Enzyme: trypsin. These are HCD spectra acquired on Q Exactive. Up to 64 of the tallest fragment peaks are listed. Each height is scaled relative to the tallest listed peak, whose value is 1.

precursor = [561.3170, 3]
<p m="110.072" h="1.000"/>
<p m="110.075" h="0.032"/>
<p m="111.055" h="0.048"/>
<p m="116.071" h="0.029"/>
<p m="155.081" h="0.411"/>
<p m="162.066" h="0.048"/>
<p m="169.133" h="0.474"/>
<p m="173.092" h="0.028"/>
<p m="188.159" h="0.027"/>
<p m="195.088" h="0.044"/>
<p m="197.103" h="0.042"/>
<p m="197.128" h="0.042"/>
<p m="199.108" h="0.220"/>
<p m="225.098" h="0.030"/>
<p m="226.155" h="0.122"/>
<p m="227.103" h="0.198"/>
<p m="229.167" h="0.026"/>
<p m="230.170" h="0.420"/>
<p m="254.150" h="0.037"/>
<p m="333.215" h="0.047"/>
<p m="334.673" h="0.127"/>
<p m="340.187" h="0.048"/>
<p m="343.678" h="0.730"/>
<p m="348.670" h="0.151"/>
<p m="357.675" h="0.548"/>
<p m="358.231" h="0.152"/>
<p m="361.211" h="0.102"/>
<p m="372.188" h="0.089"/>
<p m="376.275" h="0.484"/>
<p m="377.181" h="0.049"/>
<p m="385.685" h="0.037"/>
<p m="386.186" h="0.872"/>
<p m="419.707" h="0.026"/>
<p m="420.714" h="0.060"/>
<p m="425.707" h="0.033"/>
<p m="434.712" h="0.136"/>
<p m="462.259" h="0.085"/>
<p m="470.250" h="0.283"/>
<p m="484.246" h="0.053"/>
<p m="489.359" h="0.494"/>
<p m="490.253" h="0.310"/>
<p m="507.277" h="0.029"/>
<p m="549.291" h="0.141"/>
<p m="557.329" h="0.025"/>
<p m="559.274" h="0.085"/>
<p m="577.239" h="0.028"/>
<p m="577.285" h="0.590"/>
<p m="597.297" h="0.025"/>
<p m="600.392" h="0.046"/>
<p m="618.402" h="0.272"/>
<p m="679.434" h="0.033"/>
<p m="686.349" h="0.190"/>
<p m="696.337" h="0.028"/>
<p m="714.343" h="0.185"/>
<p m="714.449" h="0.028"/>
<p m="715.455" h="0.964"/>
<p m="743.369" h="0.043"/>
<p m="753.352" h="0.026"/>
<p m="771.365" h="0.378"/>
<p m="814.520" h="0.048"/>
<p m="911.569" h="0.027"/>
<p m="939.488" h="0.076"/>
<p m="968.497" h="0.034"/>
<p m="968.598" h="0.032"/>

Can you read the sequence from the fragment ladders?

The neutral mass calculated from the precursor m/z 561.3170 and charge 3+ is 1680.929 Da.

In the y series, reading runs from the C-terminus and begins at water plus a proton (19.018):
y1 376.275: +357.257 = K(+229.16)
y2 489.359: +113.084 = L/I
y3 618.402: +129.043 = E
y4 715.455: +97.053 = P
y5 814.520: +99.065 = V
y6 911.569: +97.049 = P
y7 968.598: +57.029 = G
Last y ion to MH+: 713.34 = a gap, not read here

b ions: N-terminus first, starting mass one proton (1.007):
b1 361.211: +360.204 = M with the terminal +229.16
b2 490.253: +129.042 = E
b3 577.285: +87.032 = S
b4 714.343: +137.058 = H
b5 771.365: +57.022 = G

The peptide [+229.1629]-MESHGPVPEIK[+229.1629] is the match, with a theoretical mass of 1680.927 Da. The steps do not tell L from I, so the letters chosen there are not shown by the ladders.

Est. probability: 99%
Labelled peaks: H immonium (110.072), y(4) (715.455), b(5)^2 (386.186), b(3) (577.285), b(4)^2 (357.675), y(2) (489.359), y(1) (376.275), internal PV-CO (169.133), tag ion (230.170), internal GP (155.081), b(5) (771.365), b(2) (490.253), y(3) (618.402), internal PE-CO (199.108), internal PE (227.103), a(4) (686.349), b(4) (714.343), y(4)^2 (358.231), b(4)-H2O^2 (348.670), a(3) (549.291), b(6)^2 (434.712), b(1) (361.211), a(2) (462.259), b(3)-H2O (559.274), b(7)^2 (484.246), b(5)-H2O^2 (377.181), y(5) (814.520), internal PEI (340.187), a(1) (333.215), y(3)-H2O (600.392), internal HG (195.088), a(5) (743.369), internal PV (197.128), internal SH-CO (197.103), internal GPV (254.150), b(6)-H2O^2 (425.707), y(7) (968.598), internal SH (225.098), b(4)-H2O (696.337), y(6) (911.569), b(5)-H2O (753.352), b(9)^2 (597.297)